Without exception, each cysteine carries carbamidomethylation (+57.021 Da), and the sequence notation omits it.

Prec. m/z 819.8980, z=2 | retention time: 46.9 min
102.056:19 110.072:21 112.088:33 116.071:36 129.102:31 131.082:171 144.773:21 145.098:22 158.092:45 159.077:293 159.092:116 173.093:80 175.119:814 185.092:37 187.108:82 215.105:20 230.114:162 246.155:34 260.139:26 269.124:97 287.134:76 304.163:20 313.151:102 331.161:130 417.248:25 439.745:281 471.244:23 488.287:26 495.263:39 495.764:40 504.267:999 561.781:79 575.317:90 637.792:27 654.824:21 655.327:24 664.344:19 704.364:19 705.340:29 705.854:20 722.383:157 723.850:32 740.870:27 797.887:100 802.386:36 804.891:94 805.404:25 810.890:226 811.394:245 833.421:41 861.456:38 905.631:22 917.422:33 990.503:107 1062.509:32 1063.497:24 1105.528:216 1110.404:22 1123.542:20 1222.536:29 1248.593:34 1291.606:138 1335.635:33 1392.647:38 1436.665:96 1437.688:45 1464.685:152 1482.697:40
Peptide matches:
1. SAATWDERFSALER (99%)
Theoretical neutral mass: 1637.7798 Da
Error: +1.0 ppm
Matched intensity: 82%
Bond coverage: 12 of 13
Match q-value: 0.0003
Taxon: Homo sapiens
Stretches of unproven order: S1-A2
Ion assignments:
  175.119 y1
  304.163 y2
  417.248 y3
  488.287 y4
  575.317 y5
  722.383 y6
  439.745 y7++
  504.267 y8++
  561.781 y9++
  654.824 y10++
  705.340 y11++
  740.870 y12++
  159.077 b2
  230.114 b3
  331.161 b4
  917.422 b8
  1222.536 b11
  1335.635 b12
  1464.685 b13
  158.092 y1-NH3
  287.134 y2-NH3
  704.364 y6-H2O
  861.456 y7-NH3
  990.503 y8-NH3
  495.263 y8-H2O++
  495.764 y8-NH3++
  1105.528 y9-NH3
  1291.606 y10-NH3
  1392.647 y11-NH3
  313.151 b4-H2O
  723.850 b13-H2O++
  131.082 a2
  810.890 parent-H2O++
  811.394 parent-NH3++
  145.098 internal AT-CO
  173.093 internal AT
  102.056 immonium E
  112.088 immonium R-NH3
  159.092 immonium W
  655.327 y10++ isotope

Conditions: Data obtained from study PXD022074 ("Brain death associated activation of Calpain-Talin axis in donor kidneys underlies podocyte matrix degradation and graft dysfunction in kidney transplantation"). Taxon: Homo sapiens. The study asks whether proteolytic degradation of podocyte cytoskeletal proteins in kidneys donated after brain death relates to post-transplant graft dysfunction. Pooled donor kidney biopsies from suboptimal and good outcome groups were separated by SDS-PAGE, and gel lanes were cut into slices for protein topography and migration analysis (PROTOMAP). Each pool was run in two aliquot lanes. Conditions of this sample: run type: fraction series; material: kidney cortex biopsy, pooled; fraction: gel slice 04. The proteins underwent trypsin digestion. MS/MS acquired on Q Exactive HF.